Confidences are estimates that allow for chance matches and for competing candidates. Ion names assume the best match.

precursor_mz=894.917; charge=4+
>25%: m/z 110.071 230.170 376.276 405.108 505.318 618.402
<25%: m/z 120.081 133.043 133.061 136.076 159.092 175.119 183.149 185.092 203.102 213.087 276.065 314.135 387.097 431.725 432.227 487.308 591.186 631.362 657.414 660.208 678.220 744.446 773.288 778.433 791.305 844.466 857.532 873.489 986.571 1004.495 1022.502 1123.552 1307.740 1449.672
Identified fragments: 133.043: a1, 159.092: W immonium, 185.092: internal TT-H2O, 203.102: internal TT, 230.170: tag ion, 276.065: b2, 376.276: y1, 387.097: b3-H2O, 405.108: b3, 487.308: y2-H2O, 505.318: y2, 591.186: b4, 618.402: y3, 631.362: internal SEGK[TMT6plex], 657.414: internal EGK[TMT6plex]I, 660.208: b5-H2O, 678.220: b5, 773.288: b6-H2O, 778.433: y4, 791.305: b6, 1004.495: y6-H2O, 1022.502: y6, 1123.552: y7
Likeliest peptide: C[Carbamidomethyl]DEWSIISEGK[TMT6plex]IEC[Carbamidomethyl]ESAETTEDC[Carbamidomethyl]IEK[TMT6plex]
Estimated probability: 90%
Theoretical neutral mass: 3575.6359 Da | Intensity explained: 75% | Bonds covered: 11 of 25 | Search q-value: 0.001 | Observed mass: 3575.639 Da

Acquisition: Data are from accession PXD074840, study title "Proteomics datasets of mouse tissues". Biological source: Mus musculus. Digestion was done with trypsin. Tandem mass spectra were obtained on Orbitrap Exploris 240 by means of HCD fragmentation.